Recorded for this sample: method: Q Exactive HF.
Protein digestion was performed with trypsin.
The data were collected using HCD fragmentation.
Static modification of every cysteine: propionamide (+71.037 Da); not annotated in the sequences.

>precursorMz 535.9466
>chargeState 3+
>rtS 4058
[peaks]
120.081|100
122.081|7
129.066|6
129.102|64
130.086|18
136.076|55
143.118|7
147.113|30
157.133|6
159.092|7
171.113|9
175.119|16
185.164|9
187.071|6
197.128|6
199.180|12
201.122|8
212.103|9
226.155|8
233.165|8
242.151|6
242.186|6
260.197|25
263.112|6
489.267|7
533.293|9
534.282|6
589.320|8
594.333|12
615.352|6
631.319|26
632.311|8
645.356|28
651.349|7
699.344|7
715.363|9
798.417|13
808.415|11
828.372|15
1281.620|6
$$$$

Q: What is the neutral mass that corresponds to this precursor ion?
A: 1604.818 Da = 3 × (m/z − 1.00728).

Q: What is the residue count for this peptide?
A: Peptide length = 15 residues.

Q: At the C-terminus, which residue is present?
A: Lysine, K.

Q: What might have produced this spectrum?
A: VPKPDGGFYGVNDLK - 99%

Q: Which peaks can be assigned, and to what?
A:
- 120.081: F immonium
- 129.102: y1-H2O
- 130.086: y1-NH3
- 136.076: Y immonium
- 147.113: y1
- 197.128: b2
- 226.155: PK internal
- 242.186: y2-H2O
- 260.197: y2
- 489.267: y4
- 594.333: b6
- 632.311: y12-H2O++
- 645.356: y6
- 651.349: b7
- 798.417: b8
- 808.415: y7
- 1281.620: y12

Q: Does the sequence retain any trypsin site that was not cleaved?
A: Missed cleavages: none.

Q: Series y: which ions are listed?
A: y1, y2, y4, y6, y7 and y12.

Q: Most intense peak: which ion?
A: m/z 120.081 represents F immonium, namely the immonium ion of phenylalanine.

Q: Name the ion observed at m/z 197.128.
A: The signal at m/z 197.128 is annotated b2: the first 2 residues (VP), charge 1+.